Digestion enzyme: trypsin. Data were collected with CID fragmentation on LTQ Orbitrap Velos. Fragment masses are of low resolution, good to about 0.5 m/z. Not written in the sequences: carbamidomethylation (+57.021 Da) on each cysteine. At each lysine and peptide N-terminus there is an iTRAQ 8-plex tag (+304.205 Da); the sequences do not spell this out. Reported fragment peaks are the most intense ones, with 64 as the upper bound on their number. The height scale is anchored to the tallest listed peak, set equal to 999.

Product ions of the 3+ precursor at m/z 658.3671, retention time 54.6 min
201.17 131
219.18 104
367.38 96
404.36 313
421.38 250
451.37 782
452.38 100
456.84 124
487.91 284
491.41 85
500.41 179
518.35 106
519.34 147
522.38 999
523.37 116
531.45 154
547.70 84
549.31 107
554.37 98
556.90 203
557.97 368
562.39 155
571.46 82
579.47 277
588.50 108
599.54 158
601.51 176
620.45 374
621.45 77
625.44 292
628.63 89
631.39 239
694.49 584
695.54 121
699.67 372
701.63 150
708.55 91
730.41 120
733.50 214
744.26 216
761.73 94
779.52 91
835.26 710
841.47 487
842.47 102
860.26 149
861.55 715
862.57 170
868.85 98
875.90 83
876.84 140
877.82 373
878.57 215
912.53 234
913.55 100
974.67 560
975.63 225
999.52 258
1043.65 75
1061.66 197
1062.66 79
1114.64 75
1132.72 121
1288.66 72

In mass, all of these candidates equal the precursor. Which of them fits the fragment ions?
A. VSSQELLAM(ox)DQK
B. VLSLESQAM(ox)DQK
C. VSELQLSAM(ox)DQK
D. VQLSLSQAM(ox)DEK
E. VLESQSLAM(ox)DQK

VSELQLSAM(ox)DQK, labeled C. Matched fragment ions of the b and y series: 12 for A, 11 for B, 18 for C, 8 for D and 14 for E.

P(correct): 0.99
Matched peaks: {"451.37": "y1+", "579.47": "y2+", "694.49": "y3+", "841.47": "y4+", "421.38": "y4++", "912.53": "y5+", "456.84": "y5++", "999.52": "y6+", "500.41": "y6++", "556.90": "y7++", "404.36": "b1+", "491.41": "b2+", "620.45": "b3+", "733.50": "b4+", "861.55": "b5+", "974.67": "b6+", "487.91": "b6++", "1061.66": "b7+", "531.45": "b7++", "1132.72": "b8+", "562.39": "y2-NH3+", "1043.65": "b7-H2O+", "522.38": "b7-H2O++", "1114.64": "b8-H2O+", "557.97": "b8-H2O++", "631.39": "b9-H2O++", "452.38": "y1+ isotope", "621.45": "b3+ isotope", "695.54": "y3+ isotope", "842.47": "y4+ isotope", "862.57": "b5+ isotope", "913.55": "y5+ isotope", "975.63": "b6+ isotope", "1062.66": "b7+ isotope"}